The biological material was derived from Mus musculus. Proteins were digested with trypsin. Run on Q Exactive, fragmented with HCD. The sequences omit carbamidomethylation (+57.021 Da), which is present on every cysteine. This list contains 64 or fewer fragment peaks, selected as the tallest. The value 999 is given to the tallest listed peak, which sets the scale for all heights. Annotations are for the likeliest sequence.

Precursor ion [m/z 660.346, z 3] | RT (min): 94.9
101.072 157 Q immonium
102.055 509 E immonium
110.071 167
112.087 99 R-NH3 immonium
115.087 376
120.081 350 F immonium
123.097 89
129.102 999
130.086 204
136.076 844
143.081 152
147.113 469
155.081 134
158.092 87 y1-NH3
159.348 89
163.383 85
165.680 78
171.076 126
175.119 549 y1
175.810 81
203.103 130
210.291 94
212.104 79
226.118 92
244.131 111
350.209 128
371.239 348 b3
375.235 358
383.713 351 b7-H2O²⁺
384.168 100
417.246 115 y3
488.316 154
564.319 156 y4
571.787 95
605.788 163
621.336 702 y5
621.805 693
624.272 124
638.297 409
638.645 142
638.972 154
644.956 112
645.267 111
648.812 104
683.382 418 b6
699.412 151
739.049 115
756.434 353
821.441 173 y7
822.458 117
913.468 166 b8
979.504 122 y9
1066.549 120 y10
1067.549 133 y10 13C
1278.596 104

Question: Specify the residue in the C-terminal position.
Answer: R, arginine.

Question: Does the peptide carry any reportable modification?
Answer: No reportable modification.

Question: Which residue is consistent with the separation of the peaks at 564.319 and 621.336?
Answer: The observed gap, 57.017, agrees with the residue mass of glycine (G), 57.021.

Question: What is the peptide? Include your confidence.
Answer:
1) RITPSQTESGTSLGFLER: 99%

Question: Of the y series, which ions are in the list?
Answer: y1, y3, y4, y5, y7, y9 and y10.

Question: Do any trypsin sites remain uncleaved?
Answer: 1, C-terminal to R1.